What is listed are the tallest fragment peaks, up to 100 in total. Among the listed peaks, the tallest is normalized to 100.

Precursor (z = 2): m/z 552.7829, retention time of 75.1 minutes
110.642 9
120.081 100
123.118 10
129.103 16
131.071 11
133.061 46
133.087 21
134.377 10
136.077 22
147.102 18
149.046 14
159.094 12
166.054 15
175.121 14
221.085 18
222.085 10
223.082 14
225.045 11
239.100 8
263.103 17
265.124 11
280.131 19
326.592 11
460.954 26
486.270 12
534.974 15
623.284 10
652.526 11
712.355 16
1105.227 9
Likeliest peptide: KWYSFIFN
Confidence in the match: 90%
Elemental formula: C57H73N11O12
Calculated mass: 1103.5440 Da
Precursor error: +6.5 ppm
Intensity explained: 43%
Source protein: Protein SCO2, mitochondrial (SCO2, P38072)
Taxon: Saccharomyces cerevisiae
Neutral mass: 1103.551 Da
Peak identities:
- F immonium, 120.081
- y1, 133.061
- Y immonium, 136.077
- W immonium, 159.094
- y2-NH3, 263.103
- y2, 280.131
- b5, 712.355

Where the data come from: The sample originates from Saccharomyces cerevisiae. The sample: material: mitochondria; genotype: wild type; method: Orbitrap Exploris 480, DDA positive mode. Proteins were subjected to digestion with trypsin. Fragmentation was done with HCD.